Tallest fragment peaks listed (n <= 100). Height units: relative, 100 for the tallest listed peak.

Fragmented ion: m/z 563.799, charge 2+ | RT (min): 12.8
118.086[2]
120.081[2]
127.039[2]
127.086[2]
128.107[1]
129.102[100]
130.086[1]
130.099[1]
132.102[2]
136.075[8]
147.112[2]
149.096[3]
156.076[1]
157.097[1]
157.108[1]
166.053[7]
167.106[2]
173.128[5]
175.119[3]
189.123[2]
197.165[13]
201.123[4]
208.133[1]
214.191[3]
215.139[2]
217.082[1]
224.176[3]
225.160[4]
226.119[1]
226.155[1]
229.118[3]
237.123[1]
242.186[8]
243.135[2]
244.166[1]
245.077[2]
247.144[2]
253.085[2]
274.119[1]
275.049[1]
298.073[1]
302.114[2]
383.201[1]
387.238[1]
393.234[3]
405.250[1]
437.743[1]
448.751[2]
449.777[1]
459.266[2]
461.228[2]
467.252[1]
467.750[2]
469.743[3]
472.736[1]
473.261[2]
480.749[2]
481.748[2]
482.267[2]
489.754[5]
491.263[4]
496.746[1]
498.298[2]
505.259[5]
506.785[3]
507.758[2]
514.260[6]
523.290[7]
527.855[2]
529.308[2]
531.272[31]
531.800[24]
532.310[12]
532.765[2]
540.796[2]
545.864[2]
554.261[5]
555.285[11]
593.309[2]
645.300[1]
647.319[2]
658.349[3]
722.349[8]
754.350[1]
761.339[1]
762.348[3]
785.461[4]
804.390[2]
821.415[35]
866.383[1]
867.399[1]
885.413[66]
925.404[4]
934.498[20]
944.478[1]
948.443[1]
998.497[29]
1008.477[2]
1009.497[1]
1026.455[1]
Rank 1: KIYERTM[+15.9949]AV
ID confidence: 0.99
Molecular formula: C49H83N13O15S; Calculated mass: 1125.5852 Da; Explained intensity: 44%; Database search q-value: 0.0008; Protein's organism: Homo sapiens; Observed mass: 1125.583 Da
Fragment assignments:
118.09  y1
189.12  y2
593.31  y5
722.35  y6
885.41  y7
998.50  y8
242.19  b2
405.25  b3
469.74  b7(2+)
505.26  b8(2+)
529.31  y5-CH4SO
658.35  y6-CH4SO
821.42  y7-CH4SO
867.40  y7-H2O
934.50  y8-CH4SO
224.18  b2-H2O
225.16  b2-NH3
387.24  b3-H2O
461.23  b7-NH3(2+)
496.75  b8-NH3(2+)
214.19  a2
531.80  prec-CH4SO(2+)
555.29  prec-NH3(2+)
136.08  Y immonium

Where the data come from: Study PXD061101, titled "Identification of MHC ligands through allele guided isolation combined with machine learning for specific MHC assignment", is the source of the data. Sample origin: Homo sapiens. The study tests how the acetonitrile concentration used to elute MHC class I ligands from C18 cartridges changes which ligands are recovered, including modified peptides and allele-specific ligands. Immunoprecipitated MHC eluates from one cell line lysate were split and eluted with 5%, 20%, 35%, 50% acetonitrile or a sequential mix. The data also support a new MHC class I ligand prediction algorithm. The peptides went into the measurement without being digested by a protease. Recorded with HCD fragmentation (instrument: Q Exactive).